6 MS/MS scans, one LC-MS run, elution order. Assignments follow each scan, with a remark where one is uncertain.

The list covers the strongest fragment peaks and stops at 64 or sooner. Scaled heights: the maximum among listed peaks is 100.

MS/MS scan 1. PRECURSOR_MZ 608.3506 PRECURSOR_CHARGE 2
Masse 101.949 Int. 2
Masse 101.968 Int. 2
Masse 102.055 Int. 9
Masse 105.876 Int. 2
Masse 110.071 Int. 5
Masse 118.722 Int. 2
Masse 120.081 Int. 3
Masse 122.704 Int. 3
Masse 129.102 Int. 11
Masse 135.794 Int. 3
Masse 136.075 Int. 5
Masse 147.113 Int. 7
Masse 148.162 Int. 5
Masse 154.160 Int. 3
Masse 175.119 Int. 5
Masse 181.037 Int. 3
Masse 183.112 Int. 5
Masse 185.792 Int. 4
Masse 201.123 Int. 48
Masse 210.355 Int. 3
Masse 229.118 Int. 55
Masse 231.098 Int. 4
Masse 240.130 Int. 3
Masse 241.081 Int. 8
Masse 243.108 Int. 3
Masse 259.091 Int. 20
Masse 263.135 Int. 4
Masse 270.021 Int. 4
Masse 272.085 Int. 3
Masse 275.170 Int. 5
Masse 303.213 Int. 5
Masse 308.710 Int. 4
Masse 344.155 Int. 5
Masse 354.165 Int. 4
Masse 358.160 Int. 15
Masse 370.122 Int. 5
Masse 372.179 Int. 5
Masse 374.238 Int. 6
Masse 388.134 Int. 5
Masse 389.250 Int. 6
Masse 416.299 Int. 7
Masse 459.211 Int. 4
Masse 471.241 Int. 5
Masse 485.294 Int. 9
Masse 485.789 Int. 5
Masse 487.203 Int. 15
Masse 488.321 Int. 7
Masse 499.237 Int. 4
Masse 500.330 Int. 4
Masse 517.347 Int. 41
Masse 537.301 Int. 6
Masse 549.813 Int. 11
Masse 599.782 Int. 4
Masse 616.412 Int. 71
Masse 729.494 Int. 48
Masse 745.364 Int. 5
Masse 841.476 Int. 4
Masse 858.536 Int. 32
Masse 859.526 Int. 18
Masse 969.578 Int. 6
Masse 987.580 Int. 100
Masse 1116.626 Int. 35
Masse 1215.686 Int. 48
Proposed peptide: LDEELKNKVK
Match confidence: 99%
Formula: C53H94N14O18
Calculated mass: 1214.6871 Da
Order taken from the database: L1-D2, N7-V9
Peak identities: 102.055 immonium E; 129.102 y1-H2O; 147.113 y1; 201.123 a2; 229.118 b2; 231.098 int(EE-CO); 241.081 int(EE-H2O); 259.091 int(EE); 308.710 y5++; 358.160 b3; 459.211 a4; 485.294 y8-H2O++; 487.203 b4; 488.321 y4; 616.412 y5; 729.494 y6; 858.536 y7; 969.578 y8-H2O; 987.580 y8; 1215.686 parent

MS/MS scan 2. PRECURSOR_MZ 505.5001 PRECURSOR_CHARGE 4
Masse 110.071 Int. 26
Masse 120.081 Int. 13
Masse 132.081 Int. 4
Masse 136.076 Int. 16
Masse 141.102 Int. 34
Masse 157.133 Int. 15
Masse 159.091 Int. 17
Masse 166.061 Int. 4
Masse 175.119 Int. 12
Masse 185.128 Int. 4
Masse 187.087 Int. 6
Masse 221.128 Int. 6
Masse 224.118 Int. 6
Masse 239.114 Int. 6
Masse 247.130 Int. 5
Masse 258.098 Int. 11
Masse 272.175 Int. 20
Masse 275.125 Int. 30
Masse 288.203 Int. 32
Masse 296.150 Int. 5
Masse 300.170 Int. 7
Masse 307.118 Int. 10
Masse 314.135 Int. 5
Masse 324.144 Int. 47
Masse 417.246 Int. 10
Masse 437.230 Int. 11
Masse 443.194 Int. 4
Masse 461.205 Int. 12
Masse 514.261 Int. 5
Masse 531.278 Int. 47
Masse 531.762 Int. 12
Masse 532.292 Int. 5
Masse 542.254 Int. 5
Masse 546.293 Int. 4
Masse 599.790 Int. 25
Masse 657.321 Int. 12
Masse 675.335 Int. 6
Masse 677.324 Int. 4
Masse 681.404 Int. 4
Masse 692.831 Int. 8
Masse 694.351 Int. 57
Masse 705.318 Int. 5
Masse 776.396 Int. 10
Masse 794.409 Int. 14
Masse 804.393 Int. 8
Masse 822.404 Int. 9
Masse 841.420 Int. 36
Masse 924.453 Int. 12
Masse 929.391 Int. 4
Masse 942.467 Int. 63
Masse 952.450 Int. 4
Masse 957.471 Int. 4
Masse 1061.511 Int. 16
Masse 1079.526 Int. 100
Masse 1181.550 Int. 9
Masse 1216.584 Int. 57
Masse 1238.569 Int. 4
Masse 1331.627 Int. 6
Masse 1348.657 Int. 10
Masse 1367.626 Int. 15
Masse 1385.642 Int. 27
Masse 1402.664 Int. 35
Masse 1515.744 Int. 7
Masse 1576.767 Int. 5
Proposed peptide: ALEEDIENHATDVHQAVK
Match confidence: 60%
Alternatives: none of these (prob. 40%)
Peak identities: 110.071 immonium H; 157.133 a2; 185.128 b2; 681.404 y6; 1331.627 y12-NH3; 1348.657 y12; 1576.767 y14

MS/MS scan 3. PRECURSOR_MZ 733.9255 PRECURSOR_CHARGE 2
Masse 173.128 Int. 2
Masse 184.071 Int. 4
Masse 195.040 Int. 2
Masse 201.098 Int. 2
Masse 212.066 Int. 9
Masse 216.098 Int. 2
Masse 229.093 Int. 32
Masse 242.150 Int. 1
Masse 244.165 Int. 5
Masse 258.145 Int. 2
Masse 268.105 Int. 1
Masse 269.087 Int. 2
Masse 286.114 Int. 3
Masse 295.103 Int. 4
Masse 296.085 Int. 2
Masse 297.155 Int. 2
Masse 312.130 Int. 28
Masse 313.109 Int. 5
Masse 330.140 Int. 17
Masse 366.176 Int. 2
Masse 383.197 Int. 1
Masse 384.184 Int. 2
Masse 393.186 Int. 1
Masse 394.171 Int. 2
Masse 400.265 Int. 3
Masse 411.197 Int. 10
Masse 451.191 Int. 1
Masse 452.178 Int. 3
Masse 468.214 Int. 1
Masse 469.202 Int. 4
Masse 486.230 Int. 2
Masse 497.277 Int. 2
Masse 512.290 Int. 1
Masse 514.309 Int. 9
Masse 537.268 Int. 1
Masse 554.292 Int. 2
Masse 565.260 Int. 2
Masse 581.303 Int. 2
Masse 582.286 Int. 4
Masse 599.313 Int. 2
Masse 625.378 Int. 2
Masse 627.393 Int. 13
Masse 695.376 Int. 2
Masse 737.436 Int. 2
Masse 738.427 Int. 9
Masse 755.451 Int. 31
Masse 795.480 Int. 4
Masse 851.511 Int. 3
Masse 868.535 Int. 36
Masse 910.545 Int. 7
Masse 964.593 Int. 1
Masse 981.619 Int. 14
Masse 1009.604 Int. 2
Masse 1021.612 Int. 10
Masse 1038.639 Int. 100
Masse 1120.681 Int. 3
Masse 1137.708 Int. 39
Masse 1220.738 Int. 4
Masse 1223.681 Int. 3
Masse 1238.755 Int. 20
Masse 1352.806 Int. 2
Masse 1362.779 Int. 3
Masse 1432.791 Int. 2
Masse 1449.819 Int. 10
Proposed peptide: NNTVGLIQLNRPK
Match confidence: 99%
Formula: C63H111N21O19
Calculated mass: 1465.8365 Da
Order taken from the database: P12-K13
Peak identities: 201.098 a2; 212.066 b2-NH3; 216.098 int(NT); 229.093 b2; 242.150 int(IQ); 244.165 y2; 258.145 int(TVG); 312.130 b3-H2O; 330.140 b3; 400.265 y3; 411.197 b4-H2O; 468.214 b5-H2O; 469.202 b5-NH3; 486.230 b5; 497.277 y4-NH3; 512.290 int(QLNR); 514.309 y4; 581.303 b6-H2O; 582.286 b6-NH3; 599.313 b6; 627.393 y5; 695.376 b7-NH3; 738.427 y6-NH3; 755.451 y6; 851.511 y7-NH3; 868.535 y7; 964.593 y8-NH3; 981.619 y8; 1021.612 y9-NH3; 1038.639 y9; 1120.681 y10-NH3; 1137.708 y10; 1220.738 y11-H2O; 1223.681 b11; 1238.755 y11; 1352.806 y12

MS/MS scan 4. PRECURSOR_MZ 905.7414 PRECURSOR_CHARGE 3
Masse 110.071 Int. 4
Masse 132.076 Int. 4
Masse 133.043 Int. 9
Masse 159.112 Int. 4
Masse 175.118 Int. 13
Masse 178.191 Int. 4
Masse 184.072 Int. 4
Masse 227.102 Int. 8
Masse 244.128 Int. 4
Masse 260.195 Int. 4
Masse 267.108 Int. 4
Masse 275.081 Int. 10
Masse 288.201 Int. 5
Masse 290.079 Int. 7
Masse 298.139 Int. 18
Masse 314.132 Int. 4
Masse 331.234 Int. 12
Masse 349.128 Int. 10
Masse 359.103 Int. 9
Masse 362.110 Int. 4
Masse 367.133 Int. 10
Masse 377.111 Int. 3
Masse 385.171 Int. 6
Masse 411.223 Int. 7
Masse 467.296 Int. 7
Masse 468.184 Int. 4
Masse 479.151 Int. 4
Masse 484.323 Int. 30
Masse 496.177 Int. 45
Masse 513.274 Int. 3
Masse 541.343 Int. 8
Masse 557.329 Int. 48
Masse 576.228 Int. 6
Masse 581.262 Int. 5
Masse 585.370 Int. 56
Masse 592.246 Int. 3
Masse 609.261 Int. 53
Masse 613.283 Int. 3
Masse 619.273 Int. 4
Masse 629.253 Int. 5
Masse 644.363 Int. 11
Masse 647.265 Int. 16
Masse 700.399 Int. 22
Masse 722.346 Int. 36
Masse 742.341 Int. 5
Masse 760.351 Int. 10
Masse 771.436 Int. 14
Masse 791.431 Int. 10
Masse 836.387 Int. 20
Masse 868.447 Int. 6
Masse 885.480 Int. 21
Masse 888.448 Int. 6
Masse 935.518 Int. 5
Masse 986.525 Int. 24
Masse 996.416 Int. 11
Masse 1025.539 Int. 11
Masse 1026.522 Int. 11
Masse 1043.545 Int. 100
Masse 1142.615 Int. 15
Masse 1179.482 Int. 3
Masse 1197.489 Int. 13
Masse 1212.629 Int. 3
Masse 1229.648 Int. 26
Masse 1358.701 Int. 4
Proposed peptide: NDHEIINC[Carbamidomethyl]SNC[Carbamidomethyl]ESVGTNADTPVLR
Match confidence: 99%
Formula: C108H175N35O43S2
Calculated mass: 2714.2024 Da
Order taken from the database: N1-H3, S9-N10, P21-V22
Peak identities: 110.071 immonium H; 133.043 immonium C(cam); 175.118 y1; 184.072 b3++; 244.128 int(SVG); 267.108 int(HE); 275.081 int(NC[Carbamidomethyl]); 288.201 y2; 290.079 int(C[Carbamidomethyl]E); 314.132 int(DTP); 349.128 b3-H2O; 359.103 int(C[Carbamidomethyl]ES-H2O); 362.110 int(NC[Carbamidomethyl]S); 367.133 b3; 377.111 int(C[Carbamidomethyl]ES); 385.171 int(ADTP); 467.296 y4-NH3; 468.184 a4; 479.151 b4-NH3; 484.323 y4; 496.177 b4; 513.274 y10-H2O++; 581.262 a5; 585.370 y5; 609.261 b5; 700.399 y6; 722.346 b6; 771.436 y7; 836.387 b7; 868.447 y8-NH3; 885.480 y8; 986.525 y9; 996.416 b8; 1025.539 y10-H2O; 1026.522 y10-NH3; 1043.545 y10; 1142.615 y11; 1179.482 b10-H2O; 1197.489 b10; 1212.629 y12-NH3; 1229.648 y12; 1358.701 y13

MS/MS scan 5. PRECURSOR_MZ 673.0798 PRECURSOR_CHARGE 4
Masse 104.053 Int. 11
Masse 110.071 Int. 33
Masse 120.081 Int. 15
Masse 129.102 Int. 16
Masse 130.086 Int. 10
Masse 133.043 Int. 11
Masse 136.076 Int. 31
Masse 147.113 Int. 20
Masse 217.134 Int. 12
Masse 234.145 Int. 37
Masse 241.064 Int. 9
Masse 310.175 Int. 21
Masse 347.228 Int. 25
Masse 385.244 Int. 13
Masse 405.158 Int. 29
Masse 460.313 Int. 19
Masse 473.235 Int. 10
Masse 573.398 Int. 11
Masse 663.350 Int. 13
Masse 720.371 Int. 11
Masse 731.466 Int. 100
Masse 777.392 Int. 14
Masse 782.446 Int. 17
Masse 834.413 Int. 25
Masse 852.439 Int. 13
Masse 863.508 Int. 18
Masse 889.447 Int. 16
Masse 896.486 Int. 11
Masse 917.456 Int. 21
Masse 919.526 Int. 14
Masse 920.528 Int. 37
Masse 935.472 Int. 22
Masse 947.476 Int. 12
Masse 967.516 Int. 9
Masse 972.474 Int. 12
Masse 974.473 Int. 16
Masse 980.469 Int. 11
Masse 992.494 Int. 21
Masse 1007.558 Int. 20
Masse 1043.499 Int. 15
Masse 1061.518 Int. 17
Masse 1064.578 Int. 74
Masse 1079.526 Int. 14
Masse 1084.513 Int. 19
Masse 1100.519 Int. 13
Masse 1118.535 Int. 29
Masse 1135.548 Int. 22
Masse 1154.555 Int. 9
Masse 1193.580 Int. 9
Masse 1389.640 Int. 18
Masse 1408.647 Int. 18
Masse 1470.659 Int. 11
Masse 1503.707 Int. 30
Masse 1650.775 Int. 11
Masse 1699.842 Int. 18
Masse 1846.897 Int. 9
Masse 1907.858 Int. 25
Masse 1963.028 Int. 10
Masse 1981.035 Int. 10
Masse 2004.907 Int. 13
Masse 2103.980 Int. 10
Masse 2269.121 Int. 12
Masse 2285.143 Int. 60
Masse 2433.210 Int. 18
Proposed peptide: C[Carbamidomethyl]PFPSRPDNGFVNHPANPVLYYK
Match confidence: 90%
Formula: C124H177N33O33S
Calculated mass: 2688.2907 Da
Order taken from the database: C1-F3, P4-H14
Peak identities: 110.071 immonium H; 120.081 immonium F; 129.102 y1-H2O; 130.086 y1-NH3; 133.043 a1; 136.076 immonium Y; 147.113 y1; 310.175 y2; 405.158 b3; 473.235 y3; 782.446 y6; 896.486 y7; 967.516 y8; 1064.578 y9; 1100.519 b20-NH3++; 1470.659 b13-H2O; 1907.858 b17; 2004.907 b18; 2103.980 b19; 2285.143 y20

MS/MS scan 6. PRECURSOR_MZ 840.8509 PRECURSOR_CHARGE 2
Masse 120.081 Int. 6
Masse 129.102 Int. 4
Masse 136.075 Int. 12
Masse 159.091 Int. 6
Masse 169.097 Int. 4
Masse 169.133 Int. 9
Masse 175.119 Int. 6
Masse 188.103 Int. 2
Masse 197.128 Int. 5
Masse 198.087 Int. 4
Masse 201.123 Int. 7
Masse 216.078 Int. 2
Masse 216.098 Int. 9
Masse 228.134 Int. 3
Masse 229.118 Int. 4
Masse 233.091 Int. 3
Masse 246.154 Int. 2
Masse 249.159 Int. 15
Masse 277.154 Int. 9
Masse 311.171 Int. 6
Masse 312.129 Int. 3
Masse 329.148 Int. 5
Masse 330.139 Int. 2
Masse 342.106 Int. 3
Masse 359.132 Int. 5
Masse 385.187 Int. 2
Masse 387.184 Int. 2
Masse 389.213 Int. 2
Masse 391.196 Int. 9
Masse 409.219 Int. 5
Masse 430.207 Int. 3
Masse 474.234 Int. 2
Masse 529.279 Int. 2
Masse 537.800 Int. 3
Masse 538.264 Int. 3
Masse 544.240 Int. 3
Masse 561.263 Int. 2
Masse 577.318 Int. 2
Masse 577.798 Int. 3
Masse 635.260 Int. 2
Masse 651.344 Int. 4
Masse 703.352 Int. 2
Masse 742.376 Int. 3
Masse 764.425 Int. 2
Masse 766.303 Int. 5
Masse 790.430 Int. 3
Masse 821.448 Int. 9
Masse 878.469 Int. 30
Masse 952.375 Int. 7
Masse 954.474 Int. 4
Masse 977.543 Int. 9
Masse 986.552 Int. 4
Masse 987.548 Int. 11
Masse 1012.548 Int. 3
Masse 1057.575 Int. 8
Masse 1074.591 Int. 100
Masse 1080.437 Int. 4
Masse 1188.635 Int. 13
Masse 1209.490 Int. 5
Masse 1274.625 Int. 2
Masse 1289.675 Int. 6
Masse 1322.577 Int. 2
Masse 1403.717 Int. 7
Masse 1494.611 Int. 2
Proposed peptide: WGDIEQWMEDSER
Match confidence: 90%
Formula: C72H101N19O26S
Calculated mass: 1679.6886 Da
Order taken from the database: G2-D3, E9-D10, S11-E12
Peak identities: 159.091 immonium W; 175.119 y1; 359.132 b3; 391.196 y3; 635.260 y5; 766.303 y6; 952.375 y7; 1080.437 y8; 1209.490 y9; 1322.577 y10; 1494.611 y12

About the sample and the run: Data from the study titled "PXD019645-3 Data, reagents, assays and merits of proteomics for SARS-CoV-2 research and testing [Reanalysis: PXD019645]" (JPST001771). Sample details: material: cells. The protein sample was treated with trypsin for digestion. Mass spectrometer used: Orbitrap Fusion Lumos.